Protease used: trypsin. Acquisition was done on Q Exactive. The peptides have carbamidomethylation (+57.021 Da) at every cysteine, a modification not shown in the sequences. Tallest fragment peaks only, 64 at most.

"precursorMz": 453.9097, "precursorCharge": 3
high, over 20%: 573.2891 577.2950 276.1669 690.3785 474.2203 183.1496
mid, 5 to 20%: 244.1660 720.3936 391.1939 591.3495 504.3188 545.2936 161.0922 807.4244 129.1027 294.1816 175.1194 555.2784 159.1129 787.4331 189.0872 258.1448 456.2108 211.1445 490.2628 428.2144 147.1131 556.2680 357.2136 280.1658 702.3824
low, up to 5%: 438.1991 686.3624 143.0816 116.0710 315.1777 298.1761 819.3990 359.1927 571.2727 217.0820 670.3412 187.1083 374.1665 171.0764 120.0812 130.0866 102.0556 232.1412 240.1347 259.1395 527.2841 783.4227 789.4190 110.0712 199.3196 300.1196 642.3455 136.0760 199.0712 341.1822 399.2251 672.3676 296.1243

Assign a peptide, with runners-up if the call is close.
KETDVPISVDTR (very strong)

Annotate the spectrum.
y1+ at 175.1194 | y2+ at 276.1669 | y3+ at 391.1939 | y4+ at 490.2628 | y5+ at 577.2950 | y6+ at 690.3785 | y7+ at 787.4331 | b2+ at 258.1448 | b3+ at 359.1927 | b4+ at 474.2203 | b5+ at 573.2891 | b6+ at 670.3412 | b7+ at 783.4227 | y2-NH3+ at 259.1395 | y3-NH3+ at 374.1665 | y6-H2O+ at 672.3676 | b2-H2O+ at 240.1347 | b3-H2O+ at 341.1822 | b4-H2O+ at 456.2108 | b5-H2O+ at 555.2784 | a5+ at 545.2936 | a6+ at 642.3455 | int. SV-CO at 159.1129 | int. PI-CO at 183.1496 | int. SV at 187.1083 | int. TD-H2O at 199.0712 | int. PI at 211.1445 | int. TD at 217.0820 | int. PIS-H2O at 280.1658 | int. PIS at 298.1761 | imm E at 102.0556
Looks chimeric with: TSESPIFK/2 at m/z 454.74, with y1+ at 147.1131 | b2+ at 189.0872 | y2+ at 294.1816 | y4+ at 504.3188 | y5+ at 591.3495 | y6+ at 720.3936 | y7+ at 807.4244